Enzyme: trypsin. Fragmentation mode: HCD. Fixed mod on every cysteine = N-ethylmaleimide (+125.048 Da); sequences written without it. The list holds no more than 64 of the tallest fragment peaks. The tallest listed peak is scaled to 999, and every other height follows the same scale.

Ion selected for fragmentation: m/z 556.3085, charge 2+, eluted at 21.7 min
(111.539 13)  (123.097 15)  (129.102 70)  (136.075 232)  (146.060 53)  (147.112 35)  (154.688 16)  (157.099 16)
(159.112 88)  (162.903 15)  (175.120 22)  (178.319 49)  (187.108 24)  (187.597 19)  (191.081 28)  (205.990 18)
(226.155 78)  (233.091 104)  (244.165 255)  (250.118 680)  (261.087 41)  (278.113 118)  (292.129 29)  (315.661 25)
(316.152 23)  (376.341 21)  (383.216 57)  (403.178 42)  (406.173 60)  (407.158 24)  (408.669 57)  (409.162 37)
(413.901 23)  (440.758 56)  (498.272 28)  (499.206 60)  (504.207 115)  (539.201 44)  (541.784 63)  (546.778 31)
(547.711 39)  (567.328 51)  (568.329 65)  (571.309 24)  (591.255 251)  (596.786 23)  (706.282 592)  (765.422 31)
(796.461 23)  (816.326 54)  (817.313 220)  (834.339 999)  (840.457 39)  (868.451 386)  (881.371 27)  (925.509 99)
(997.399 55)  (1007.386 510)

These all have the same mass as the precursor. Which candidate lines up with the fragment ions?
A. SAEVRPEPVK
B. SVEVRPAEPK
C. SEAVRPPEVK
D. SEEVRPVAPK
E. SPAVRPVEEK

Best fit: B
Count the b and y ions that match: 1 for A, 7 for B, 1 for C, 3 for D and 1 for E.

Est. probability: 0.98
Assignments: y1-H2O 129.102 | y1 147.112 | a2 159.112 | b2 187.108 | y2-H2O 226.155 | y2 244.165 | b3 316.152 | y7 796.461 | a8 840.457 | b8 868.451 | y8 925.509